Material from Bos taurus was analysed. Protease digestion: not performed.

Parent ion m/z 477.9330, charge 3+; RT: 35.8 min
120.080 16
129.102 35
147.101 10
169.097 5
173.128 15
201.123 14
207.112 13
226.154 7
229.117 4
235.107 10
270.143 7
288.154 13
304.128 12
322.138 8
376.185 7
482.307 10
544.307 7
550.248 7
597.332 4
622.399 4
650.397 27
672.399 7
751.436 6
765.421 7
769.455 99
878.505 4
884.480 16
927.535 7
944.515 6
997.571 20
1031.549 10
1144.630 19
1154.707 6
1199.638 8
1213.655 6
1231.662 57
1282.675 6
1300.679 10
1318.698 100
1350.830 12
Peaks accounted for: [(1318.698, "y12+"), (769.455, "y7+"), (1231.662, "y11+"), (650.397, "int PKKQPA"), (997.571, "y9+"), (1144.630, "b10+"), (120.080, "immonium F"), (884.480, "y8+"), (173.128, "a2+"), (201.123, "b2+"), (288.154, "b3+"), (207.112, "int SF-CO"), (304.128, "int SSF-H2O"), (1300.679, "y12-H2O+"), (235.107, "int SF"), (482.307, "int PKKQ"), (322.138, "int SSF"), (270.143, "b3-H2O+"), (544.307, "y5+"), (672.399, "y6+"), (376.185, "int FID"), (226.154, "int PK"), (751.436, "y7-H2O+"), (1213.655, "y11-H2O+"), (169.097, "int PA"), (229.117, "int ID")]
Proposed sequence: LSSFIDPKKQPAT - 99%
Mods: none; Calculated monoisotopic mass: 1430.7769 Da; Intensity explained: 80%; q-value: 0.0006; Source protein: Apolipoprotein A-II (APOA2, P81644); Residues: 87-99; Taxon: Bos taurus; Measured neutral mass: 1430.777 Da